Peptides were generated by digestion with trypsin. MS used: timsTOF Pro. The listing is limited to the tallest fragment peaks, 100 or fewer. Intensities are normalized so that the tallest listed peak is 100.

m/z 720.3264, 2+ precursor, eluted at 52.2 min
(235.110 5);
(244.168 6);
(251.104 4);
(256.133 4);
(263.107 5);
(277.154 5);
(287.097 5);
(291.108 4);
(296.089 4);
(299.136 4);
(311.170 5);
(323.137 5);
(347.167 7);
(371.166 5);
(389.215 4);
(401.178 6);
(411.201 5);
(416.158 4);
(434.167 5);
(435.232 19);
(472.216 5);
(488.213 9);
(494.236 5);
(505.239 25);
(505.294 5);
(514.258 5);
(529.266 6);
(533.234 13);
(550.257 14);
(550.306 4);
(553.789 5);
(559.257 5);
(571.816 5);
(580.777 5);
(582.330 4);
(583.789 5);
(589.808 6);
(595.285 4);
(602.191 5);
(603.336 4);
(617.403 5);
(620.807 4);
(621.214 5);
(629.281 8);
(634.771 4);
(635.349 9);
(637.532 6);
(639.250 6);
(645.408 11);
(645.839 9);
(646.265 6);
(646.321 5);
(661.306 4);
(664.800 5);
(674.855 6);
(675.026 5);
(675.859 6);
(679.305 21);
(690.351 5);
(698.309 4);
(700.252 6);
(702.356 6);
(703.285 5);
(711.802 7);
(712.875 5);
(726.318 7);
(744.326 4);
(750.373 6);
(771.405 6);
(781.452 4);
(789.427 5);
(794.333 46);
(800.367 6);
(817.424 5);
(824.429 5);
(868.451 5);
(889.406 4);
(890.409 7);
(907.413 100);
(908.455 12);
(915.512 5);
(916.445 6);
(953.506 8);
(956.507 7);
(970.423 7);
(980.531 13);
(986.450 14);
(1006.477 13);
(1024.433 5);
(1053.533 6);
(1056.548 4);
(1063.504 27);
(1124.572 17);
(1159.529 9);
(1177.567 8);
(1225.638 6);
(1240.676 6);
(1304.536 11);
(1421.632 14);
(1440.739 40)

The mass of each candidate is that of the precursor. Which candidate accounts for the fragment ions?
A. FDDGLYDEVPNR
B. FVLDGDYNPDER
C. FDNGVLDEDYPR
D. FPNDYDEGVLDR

Answer C: FDNGVLDEDYPR. Matched b and y ions stand at 2 for A, 0 for B, 11 for C and 0 for D.

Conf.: high, 99%
Fragment assignments:
mz,ion
235.110,a2
263.107,b2
287.097,int(DNG)
416.158,b4-H2O
434.167,b4
435.232,y3
505.239,a5
533.234,b5
550.257,y4
646.321,b6
679.305,y5
711.802,parent-NH3 2+
744.326,b7-NH3
794.333,y6
889.406,y7-H2O
907.413,y7
1006.477,y8
1063.504,y9
1159.529,y10-H2O